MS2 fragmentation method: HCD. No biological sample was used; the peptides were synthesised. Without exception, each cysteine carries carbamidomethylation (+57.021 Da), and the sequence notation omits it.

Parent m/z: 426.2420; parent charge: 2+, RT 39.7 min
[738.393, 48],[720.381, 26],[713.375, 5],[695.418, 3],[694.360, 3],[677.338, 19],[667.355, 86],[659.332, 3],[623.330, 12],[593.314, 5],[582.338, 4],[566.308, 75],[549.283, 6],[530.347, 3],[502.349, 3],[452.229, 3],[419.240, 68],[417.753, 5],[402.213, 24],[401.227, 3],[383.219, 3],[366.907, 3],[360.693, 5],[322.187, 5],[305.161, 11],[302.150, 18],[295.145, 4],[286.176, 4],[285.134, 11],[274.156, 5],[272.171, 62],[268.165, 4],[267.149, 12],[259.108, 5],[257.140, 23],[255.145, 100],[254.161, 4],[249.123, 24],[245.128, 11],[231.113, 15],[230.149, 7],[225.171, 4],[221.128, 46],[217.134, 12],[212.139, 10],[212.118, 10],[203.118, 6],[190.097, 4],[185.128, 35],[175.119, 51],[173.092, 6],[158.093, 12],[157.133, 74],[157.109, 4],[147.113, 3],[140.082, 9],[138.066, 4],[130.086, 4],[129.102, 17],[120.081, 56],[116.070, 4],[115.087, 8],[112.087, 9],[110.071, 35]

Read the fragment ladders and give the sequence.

The neutral mass is 850.469 Da for the 2+ precursor at m/z 426.2420.

y series, C-terminal residue first, counted from water plus a proton (19.018):
y1 175.119: +156.101 = R
y2 272.171: +97.052 = P
y3 419.240: +147.069 = F
y4 566.308: +147.068 = F
y5 667.355: +101.047 = T
y6 738.393: +71.038 = A
Delta (MH+ - last y): 113.08 = L/I

b-ion series, N-terminus onward, starting at 1.007 (a proton):
b2 185.128: +184.121 = tentatively A + L/I, order unknown
b3 286.176: +101.048 = T

The peptide LATFFPR is the match, with a theoretical mass of 850.470 Da. These steps cannot tell L from I.

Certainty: confident
Annotation:
imm R-NH3 112.087
imm F 120.081
y1-H2O 157.109
a2 157.133
y1-NH3 158.093
int AT 173.092
y1 175.119
b2 185.128
int FP-CO 217.134
int TF-CO 221.128
int TF-H2O 231.113
int FP 245.128
int TF 249.123
y2-H2O 254.161
y2-NH3 255.145
int FF-CO 267.149
b3-H2O 268.165
y2 272.171
b3 286.176
int FF 295.145
y6-H2O^2 360.693
y3-H2O 401.227
y3-NH3 402.213
y3 419.240
y4-NH3 549.283
y4 566.308
y5 667.355
y6-H2O 720.381
y6 738.393